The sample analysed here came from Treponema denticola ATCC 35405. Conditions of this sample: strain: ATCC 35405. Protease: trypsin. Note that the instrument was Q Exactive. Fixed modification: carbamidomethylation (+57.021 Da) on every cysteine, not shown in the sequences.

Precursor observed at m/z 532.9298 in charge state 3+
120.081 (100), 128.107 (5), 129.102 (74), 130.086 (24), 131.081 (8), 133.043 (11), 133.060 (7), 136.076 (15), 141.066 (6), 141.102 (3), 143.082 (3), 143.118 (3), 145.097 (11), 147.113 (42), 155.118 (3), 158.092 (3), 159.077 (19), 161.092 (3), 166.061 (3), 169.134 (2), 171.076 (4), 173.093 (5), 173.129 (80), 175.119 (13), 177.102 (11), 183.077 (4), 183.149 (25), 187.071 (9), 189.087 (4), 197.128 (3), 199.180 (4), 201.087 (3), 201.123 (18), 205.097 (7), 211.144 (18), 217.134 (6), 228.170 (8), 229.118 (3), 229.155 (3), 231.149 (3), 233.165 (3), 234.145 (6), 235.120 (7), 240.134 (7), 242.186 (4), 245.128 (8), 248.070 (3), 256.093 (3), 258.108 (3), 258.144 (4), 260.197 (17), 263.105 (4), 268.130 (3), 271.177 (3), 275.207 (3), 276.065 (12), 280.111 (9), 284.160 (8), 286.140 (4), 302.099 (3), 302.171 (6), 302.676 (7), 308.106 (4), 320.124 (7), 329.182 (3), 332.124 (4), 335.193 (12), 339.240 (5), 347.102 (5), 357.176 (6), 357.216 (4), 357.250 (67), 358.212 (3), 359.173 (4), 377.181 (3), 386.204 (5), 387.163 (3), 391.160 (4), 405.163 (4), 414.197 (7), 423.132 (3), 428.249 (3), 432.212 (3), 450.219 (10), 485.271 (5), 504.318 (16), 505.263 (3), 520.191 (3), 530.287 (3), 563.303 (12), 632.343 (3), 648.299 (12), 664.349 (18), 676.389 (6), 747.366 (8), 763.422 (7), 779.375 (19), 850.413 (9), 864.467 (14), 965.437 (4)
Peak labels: 147.113 y1 +K, 260.197 y2 +L, 357.250 y3 +P, 504.318 y4 +F, 664.349 y5 +C, 779.375 y6 +D, 850.413 y7 +A, 965.437 y8 +D, 414.197 y11+++ +AGF, 228.170 b2 +VK, 357.216 b3 +E, 428.249 b4 +A, 485.271 b5 +G, 632.343 b6 +F, 747.366 b7 +D, 129.102 y1-H2O, 130.086 y1-NH3, 242.186 y2-H2O, 339.240 y3-H2O, 211.144 b2-NH3, 258.108 internal EAG, 302.099 internal DAD, 320.124 internal GFD, 329.182 internal KEA, 347.102 internal ADC, 358.212 internal FPL, 386.204 internal KEAG, 391.160 internal AGFD, 423.132 internal DCF, 120.081 imm F, 133.043 imm C(cam)
Peptide call: VKEAGFDADCFPLK
How sure: almost certain
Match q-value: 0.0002
Order not fixed by the main ion series: V1-K2